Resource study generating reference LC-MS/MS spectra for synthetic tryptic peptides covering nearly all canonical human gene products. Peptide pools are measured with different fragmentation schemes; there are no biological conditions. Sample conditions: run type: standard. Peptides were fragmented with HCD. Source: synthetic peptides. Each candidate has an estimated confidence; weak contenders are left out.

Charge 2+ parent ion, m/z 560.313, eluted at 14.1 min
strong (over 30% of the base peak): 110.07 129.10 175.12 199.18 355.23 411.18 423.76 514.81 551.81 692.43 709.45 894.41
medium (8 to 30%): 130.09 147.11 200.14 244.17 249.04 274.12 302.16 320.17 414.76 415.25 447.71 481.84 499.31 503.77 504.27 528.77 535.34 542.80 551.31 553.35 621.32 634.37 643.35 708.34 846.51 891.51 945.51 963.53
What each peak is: 709.45 -> y6 | 423.76 -> y7++ | 411.18 -> b3 | 551.81 -> prec-NH3++ | 175.12 -> y1 | 110.07 -> imm. H | 692.43 -> y6-NH3 | 355.23 -> y6++ | 551.31 -> prec-H2O++ | 945.51 -> b8 | 415.25 -> y7-NH3++ | 503.77 -> y8++ | 535.34 -> internal-PLARP | 302.16 -> b5-H2O++ | 621.32 -> b5 | 846.51 -> y7 | 499.31 -> y4 | 274.12 -> b2
ID: LC(+57.02)HPLARPR (prob. 95%)
Modified residues: carbamidomethylation on C2; Monoisotopic mass: 1118.6131 Da; Explained intensity: 57%; Observed mass: 1118.611 Da